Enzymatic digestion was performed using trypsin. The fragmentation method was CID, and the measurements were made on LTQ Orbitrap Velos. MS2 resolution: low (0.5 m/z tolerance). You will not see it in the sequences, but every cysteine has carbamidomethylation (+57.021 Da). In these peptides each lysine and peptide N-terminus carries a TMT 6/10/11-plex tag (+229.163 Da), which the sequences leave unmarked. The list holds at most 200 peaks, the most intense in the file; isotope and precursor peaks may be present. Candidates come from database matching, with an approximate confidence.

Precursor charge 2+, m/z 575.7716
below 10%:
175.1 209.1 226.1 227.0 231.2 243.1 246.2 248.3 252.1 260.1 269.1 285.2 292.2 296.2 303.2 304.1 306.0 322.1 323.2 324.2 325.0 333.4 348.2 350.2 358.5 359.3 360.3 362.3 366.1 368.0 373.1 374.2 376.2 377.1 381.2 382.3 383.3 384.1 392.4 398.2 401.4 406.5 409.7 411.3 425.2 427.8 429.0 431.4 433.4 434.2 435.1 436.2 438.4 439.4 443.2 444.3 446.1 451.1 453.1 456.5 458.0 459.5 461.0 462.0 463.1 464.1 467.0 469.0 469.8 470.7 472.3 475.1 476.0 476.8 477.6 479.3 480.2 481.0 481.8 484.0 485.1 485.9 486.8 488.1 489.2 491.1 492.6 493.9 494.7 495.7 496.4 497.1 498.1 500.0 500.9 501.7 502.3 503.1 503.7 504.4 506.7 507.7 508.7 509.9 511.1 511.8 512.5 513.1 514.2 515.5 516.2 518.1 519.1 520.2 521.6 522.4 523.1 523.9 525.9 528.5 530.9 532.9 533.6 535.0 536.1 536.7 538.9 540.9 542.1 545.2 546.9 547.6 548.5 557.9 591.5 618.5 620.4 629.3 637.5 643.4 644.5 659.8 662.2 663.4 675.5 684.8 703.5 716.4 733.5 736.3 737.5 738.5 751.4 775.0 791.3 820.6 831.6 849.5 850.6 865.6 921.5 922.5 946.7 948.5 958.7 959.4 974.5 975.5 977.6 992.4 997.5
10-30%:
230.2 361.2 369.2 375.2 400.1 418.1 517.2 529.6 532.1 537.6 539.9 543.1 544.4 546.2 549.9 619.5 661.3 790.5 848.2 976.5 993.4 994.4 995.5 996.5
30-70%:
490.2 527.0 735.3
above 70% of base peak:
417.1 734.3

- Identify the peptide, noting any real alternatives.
  MEEDNQR (confident)

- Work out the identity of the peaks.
  - y1, 175.1
- y2, 303.2
- b1, 361.2
- b1 M+1, 362.3
- y3-NH3, 400.1
- y3, 417.1
- y3 M+1, 418.1
- b2, 490.2
- b2 M+1, 491.1
- y4-H2O, 514.2
- y4, 532.1
- b3, 619.5
- b3 M+1, 620.4
- y5, 661.3
- y5 M+1, 662.2
- b4, 734.3
- b4 M+1, 735.3
- y6, 790.5
- y6 M+1, 791.3
- b5, 848.2
- b6, 976.5
- b6 M+1, 977.6